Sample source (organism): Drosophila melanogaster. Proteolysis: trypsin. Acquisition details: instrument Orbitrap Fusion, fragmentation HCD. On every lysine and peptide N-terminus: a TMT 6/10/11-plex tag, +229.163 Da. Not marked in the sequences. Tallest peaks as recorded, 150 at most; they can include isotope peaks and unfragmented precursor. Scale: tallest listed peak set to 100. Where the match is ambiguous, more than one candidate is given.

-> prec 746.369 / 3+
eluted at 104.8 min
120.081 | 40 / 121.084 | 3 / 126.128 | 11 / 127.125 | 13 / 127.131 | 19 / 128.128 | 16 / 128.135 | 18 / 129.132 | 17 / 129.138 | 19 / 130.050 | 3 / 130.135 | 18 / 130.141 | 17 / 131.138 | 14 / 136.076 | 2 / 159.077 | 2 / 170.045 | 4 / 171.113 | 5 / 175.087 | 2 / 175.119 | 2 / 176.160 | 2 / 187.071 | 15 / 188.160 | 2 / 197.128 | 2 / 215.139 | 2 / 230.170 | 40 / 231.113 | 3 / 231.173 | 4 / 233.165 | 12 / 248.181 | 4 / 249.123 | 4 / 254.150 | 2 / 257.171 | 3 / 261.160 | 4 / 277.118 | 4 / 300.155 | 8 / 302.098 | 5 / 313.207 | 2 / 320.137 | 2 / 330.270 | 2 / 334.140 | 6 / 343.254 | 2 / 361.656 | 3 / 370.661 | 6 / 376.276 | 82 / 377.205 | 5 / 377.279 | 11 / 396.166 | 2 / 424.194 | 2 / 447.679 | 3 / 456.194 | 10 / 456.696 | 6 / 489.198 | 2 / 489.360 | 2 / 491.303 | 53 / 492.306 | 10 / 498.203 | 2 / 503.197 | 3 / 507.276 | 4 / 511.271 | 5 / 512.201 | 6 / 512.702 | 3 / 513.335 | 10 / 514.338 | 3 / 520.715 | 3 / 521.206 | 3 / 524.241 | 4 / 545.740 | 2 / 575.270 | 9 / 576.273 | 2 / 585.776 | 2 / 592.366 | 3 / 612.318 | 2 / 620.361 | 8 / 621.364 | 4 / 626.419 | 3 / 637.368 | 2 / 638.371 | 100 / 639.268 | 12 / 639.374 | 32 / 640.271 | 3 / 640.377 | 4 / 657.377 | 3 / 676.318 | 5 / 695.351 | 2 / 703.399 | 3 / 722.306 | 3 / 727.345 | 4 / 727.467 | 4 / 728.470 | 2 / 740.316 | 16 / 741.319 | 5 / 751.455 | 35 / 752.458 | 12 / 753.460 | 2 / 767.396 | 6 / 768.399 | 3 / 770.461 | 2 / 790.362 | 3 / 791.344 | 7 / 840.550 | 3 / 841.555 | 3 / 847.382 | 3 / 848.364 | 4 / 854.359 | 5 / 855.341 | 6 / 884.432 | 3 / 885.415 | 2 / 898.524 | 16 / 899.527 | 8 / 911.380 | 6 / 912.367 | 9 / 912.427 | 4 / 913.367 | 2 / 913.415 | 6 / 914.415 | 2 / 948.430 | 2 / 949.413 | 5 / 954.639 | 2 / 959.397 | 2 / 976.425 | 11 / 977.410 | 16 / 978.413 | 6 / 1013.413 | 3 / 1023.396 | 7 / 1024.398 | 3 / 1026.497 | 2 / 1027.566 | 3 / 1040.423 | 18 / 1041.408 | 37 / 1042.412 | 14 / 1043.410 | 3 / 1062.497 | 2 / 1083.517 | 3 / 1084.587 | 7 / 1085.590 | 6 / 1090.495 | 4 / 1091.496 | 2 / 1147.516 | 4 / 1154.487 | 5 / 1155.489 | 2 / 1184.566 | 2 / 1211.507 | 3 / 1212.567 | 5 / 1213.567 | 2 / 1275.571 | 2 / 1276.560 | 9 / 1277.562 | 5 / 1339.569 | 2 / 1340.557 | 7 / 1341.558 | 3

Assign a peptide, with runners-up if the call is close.
M(+15.99)M(+15.99)DTNGELGEFLFDK
ID confidence: very strong, 99%

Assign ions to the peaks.
376.276: y1
491.303: y2
638.371: y3
751.455: y4
898.524: y5
1027.566: y6
1084.587: y7
377.205: b1
524.241: b2
639.268: b3
740.316: b4
854.359: b5
911.380: b6
1040.423: b7
1339.569: b10
620.361: y3-H2O
575.270: b3-CH4SO
676.318: b4-CH4SO
722.306: b4-H2O
790.362: b5-CH4SO
847.382: b6-CH4SO
976.425: b7-CH4SO
1023.396: b7-NH3
1275.571: b10-CH4SO
159.077: int GE-CO
171.113: int LG
187.071: int GE
233.165: int FL-CO
249.123: int EF-CO
261.160: int FL
277.118: int EF
300.155: int GEL
334.140: int GEF
120.081: imm(F)
230.170: tag ion
126.128: tag reporter
127.125: tag reporter
127.131: tag reporter
128.128: tag reporter
128.135: tag reporter
129.132: tag reporter
129.138: tag reporter
130.135: tag reporter
130.141: tag reporter
131.138: tag reporter
121.084: imm(F) 13C
231.173: tag ion 13C
377.279: y1 13C
492.306: y2 13C
576.273: b3-CH4SO 13C
621.364: y3-H2O 13C
639.374: y3 13C
640.271: b3 13C
640.377: y3 13C2
741.319: b4 13C
752.458: y4 13C
753.460: y4 13C2
899.527: y5 13C
1024.398: b7-NH3 13C
1085.590: y7 13C